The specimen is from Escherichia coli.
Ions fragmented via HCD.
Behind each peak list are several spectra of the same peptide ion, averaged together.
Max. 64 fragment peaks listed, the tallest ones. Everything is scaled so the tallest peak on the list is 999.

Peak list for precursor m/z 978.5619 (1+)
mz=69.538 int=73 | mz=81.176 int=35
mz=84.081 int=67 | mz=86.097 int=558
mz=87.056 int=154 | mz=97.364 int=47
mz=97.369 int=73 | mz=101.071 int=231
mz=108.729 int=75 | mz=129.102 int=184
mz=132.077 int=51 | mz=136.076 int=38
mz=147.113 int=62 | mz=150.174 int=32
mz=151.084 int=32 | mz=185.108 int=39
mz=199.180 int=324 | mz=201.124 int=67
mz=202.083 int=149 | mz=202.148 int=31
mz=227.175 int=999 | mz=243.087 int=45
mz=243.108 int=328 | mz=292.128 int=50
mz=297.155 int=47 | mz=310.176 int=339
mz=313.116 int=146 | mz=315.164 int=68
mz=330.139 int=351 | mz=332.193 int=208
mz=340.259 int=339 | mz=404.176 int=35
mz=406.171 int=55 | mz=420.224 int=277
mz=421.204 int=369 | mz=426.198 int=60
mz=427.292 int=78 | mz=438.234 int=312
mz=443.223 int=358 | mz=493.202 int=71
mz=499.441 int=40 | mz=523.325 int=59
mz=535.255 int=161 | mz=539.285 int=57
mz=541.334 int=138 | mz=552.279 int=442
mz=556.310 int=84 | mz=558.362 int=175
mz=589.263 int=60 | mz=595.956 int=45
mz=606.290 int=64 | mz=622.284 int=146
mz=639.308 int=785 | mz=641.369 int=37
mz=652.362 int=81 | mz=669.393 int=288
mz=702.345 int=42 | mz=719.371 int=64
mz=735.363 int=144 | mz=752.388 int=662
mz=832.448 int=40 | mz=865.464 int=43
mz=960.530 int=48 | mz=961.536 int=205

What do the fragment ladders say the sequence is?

With m/z 978.5619 and charge 1+, the precursor has a neutral mass of 977.555 Da.

Take water plus a proton (19.018) as the start and read the y series from the C-terminus:
y1 147.113: +128.095 = K
y2 310.176: +163.063 = Y
y3 438.234: +128.058 = Q
y4 552.279: +114.045 = N
y5 639.308: +87.029 = S
y6 752.388: +113.080 = L/I
Taking the last y ion from MH+ leaves 226.17 = possibly L/I + L/I

Series: b; read from: N-terminus; start: a proton (1.007):
b2 227.175: +226.168 = possibly L/I + L/I
b3 340.259: +113.084 = L/I
b4 427.292: +87.033 = S
b5 541.334: +114.042 = N
b6 669.393: +128.059 = Q
b7 832.448: +163.055 = Y
Last b -> MH+ - H2O (whole peptide): 128.10 = K

Together the steps give [226.168]LSNQYK, with each open stretch written as its mass. L stands for leucine or isoleucine, which have the same mass.

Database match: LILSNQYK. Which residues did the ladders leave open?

LI accounts for the 226.168 gap (calc. 226.168).
Peptide mass: 977.555 Da (calculated).

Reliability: secure, 99%
Peak labels: y1 at 147.113, y2 at 310.176, y3 at 438.234, y4 at 552.279, y5 at 639.308, y6 at 752.388, b2 at 227.175, b3 at 340.259, b4 at 427.292, b5 at 541.334, b6 at 669.393, b7 at 832.448, y1-18 at 129.102, y3-18 at 420.224, y4-17 at 535.255, y5-17 at 622.284, y6-17 at 735.363, b5-18 at 523.325, b6-17 at 652.362, a2 at 199.180, p-17 at 961.536, LS internal at 201.124, SN internal at 202.083, NQ internal at 243.108, QY internal at 292.128, LSN-18 internal at 297.155, LSN internal at 315.164, SNQ internal at 330.139, NQY internal at 406.171, LSNQ internal at 443.223, SNQY internal at 493.202, imm. K-17 at 84.081, imm. L/I at 86.097, imm. N at 87.056, imm. Q at 101.071, imm. Y at 136.076